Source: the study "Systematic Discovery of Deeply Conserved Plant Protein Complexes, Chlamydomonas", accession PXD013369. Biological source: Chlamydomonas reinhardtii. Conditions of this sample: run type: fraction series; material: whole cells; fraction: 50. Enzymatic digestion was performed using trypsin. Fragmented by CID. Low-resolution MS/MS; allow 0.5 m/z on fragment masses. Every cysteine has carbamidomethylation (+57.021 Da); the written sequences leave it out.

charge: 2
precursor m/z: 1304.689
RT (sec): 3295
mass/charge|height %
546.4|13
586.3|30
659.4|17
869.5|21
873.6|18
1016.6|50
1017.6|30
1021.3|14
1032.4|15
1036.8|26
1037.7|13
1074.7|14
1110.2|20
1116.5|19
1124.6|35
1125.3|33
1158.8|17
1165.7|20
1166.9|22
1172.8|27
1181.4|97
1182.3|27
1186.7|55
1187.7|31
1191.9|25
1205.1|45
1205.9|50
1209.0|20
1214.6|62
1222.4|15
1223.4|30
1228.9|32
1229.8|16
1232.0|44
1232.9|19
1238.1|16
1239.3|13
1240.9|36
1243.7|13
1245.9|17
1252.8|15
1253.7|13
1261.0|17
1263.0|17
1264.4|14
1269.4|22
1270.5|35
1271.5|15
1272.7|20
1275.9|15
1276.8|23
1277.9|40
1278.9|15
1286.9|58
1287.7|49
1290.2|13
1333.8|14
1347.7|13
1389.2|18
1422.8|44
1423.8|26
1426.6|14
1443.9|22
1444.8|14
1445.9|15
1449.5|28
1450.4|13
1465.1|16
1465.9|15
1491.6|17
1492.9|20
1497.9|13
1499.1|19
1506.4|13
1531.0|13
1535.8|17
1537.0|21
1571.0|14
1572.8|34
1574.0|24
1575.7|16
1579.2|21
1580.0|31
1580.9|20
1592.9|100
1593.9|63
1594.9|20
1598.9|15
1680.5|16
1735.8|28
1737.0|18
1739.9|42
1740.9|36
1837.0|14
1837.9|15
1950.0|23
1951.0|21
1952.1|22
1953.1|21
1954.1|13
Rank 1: AKKEEPWFGIEQEYTLLNAITK [almost certain]
Modifications: none | Molecular formula: C121H186N28O36 | Calculated mass: 2607.3585 Da | Matched intensity: 45% | Bond coverage: 16 of 21 | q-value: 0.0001 | Measured neutral mass: 2607.363 Da | Residues the ladder does not order: K3-E5, P6-W7, E11-Q12, N18-A19
Fragment annotation:
y5 546.4
b5 586.3
y6 659.4
b7 869.5
y8 873.6
b8 1016.6
b8 isotope 1017.6
y9 1036.8
y9 isotope 1037.7
b19^2+ 1124.6
y10 1165.7
b20^2+ 1181.4
b10 1186.7
b10 isotope 1187.7
y20^2+ 1205.1
b21^2+ 1232.0
y21^2+ 1269.4
y12 1422.8
y12 isotope 1423.8
b12-NH3 1426.6
b12 1443.9
b12 isotope 1444.8
y13 1535.8
b13 1572.8
b13 isotope 1574.0
y14 1592.9
y14 isotope 1593.9
b14 1735.8
b14 isotope 1737.0
y15 1739.9
y15 isotope 1740.9
b15 1837.0
b15 isotope 1837.9
b16 1950.0
b16 isotope 1951.0